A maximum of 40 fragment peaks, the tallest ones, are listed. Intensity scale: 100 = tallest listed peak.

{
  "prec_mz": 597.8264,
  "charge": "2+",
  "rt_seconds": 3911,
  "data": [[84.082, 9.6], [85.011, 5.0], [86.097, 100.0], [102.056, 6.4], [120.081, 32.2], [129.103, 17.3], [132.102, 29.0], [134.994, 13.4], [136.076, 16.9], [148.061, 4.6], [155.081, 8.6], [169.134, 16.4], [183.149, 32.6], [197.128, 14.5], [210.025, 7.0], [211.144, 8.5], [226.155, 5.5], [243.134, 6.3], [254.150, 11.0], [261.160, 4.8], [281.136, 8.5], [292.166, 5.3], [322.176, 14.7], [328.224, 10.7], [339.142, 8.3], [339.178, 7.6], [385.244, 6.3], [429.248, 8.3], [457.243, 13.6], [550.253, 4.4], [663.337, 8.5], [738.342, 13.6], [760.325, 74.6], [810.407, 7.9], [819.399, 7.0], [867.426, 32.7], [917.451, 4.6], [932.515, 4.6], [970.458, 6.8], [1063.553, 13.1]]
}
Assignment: YKEEIFGPVL [0.99]
Mods: none
Molecular formula: C58H87N11O16
Precursor mass error: +4.2 ppm
Cleavages seen: 6 of 9
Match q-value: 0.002
From protein: Probable methylmalonate-semialdehyde/malonate-semialdehyde dehydrogenase [acylating], mitochondrial (GEV33_009375, A0A8J6H7I0)
Location: 722-731
Order not shown by the fragments: Y1-K2, P8-V9
Fragment ions: immonium L/I = 86.10, b7 = 867.43, immonium F = 120.08, y1 = 132.10, immonium Y = 136.08, internal PV-CO = 169.13, internal PV = 197.13, b9 = 1063.55, internal GPV = 254.15, y3 = 328.22, immonium K-NH3 = 84.08, internal GP = 155.08, b5 = 663.34, b6 = 810.41, immonium E = 102.06, y4 = 385.24, internal EI = 243.13, b2 = 292.17, internal IF = 261.16, b4 = 550.25

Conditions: Sample: Tenebrio molitor. Peptidomic survey of neuropeptides, neuropeptide-like peptides and protein hormones in the central nervous system of the mealworm beetle, combining transcriptome-based precursor prediction with mass spectrometry. This deposited run is a nanoLC-MS/MS analysis of a nervous tissue extract for peptide identification, without experimental groups. Proteolytic digestion was not part of the sample preparation. Instrument for these spectra: Q Exactive.